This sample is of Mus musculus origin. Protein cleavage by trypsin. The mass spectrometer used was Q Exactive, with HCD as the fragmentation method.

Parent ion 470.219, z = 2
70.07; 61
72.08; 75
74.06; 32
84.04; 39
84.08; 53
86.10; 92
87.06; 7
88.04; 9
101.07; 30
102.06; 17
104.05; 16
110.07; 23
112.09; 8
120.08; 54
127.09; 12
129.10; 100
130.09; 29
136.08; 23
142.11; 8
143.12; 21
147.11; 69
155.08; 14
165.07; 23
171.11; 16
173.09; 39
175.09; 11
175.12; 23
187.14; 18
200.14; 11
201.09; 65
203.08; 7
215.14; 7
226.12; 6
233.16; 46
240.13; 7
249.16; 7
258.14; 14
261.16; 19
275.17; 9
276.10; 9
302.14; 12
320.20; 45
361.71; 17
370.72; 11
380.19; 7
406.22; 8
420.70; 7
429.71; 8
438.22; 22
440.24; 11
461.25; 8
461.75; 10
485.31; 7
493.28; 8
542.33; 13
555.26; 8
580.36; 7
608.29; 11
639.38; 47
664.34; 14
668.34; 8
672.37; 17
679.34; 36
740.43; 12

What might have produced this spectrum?
M(ox)QEM(ox)LQK (confidence 0.99)

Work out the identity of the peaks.
84.04 E-H2O immonium | 84.08 K-NH3 immonium | 86.10 L/I immonium | 101.07 Q immonium | 102.06 E immonium | 104.05 M immonium | 129.10 y1-H2O | 130.09 y1-NH3 | 147.11 y1 | 258.14 y2-NH3 | 275.17 y2 | 276.10 b2 | 438.22 precursor-CH4SO++ | 664.34 y5

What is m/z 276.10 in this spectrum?
It is b2 at m/z 276.10: the first 2 residues (MQ), charge 1+.